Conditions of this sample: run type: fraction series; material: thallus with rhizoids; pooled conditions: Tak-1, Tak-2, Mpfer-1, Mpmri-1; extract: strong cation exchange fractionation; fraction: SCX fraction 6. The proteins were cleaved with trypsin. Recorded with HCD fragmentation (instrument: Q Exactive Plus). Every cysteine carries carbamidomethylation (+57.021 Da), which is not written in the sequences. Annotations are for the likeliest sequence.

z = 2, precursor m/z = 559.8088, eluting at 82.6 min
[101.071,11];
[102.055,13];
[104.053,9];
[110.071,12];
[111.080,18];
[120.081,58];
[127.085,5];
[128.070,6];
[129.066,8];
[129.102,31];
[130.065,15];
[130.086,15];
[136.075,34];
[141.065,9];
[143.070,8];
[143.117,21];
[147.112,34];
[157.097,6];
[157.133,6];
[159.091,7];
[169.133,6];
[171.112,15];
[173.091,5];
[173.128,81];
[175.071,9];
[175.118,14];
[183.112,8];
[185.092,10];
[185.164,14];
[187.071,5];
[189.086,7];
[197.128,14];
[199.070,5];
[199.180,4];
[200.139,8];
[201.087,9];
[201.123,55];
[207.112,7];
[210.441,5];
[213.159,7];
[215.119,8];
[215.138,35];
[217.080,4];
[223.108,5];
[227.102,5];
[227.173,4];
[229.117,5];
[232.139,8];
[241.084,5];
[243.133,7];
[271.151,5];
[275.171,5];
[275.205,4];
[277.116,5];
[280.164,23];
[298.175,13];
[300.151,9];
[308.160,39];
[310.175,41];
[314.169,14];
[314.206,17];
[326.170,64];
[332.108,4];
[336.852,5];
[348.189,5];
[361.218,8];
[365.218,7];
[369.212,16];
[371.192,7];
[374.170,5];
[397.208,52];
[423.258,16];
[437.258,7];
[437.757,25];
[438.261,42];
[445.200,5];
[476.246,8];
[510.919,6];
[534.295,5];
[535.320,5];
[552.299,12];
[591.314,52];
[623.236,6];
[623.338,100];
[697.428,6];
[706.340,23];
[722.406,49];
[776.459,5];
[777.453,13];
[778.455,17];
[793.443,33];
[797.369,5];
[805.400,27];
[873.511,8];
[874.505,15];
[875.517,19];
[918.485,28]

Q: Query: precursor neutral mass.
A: That works out to 1117.603 Da: (m/z − 1.00728) × 2.

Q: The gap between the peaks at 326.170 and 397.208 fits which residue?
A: The gap amounts to 71.038; the matching residue is alanine (A) at residue mass 71.037.

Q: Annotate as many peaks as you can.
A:
| m/z | ion |
|---|---|
| 623.338 | y5 |
| 326.170 | b3 |
| 397.208 | b4 |
| 722.406 | y6 |
| 310.175 | y2 |
| 308.160 | b3-H2O |
| 147.112 | y1 |
| 136.075 | imm. Y |
| 793.443 | y7 |
| 129.102 | y1-H2O |
| 423.258 | y3 |
| 369.212 | a4 |
| 130.086 | y1-NH3 |
| 314.169 | internal AEI |
| 102.055 | imm. E |
| 298.175 | a3 |
| 552.299 | y4 |
| 101.071 | imm. Q |
| 185.092 | a2 |
| 371.192 | internal AVAE |
| 534.295 | y4-H2O |

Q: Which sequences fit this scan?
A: {"(-17.03)-QTLAVAEIYK": "confident"}

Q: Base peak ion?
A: m/z 623.338 is due to y5, that is, the last 5 residues (AEIYK), charge 1+.

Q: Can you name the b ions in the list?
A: b3 and b4.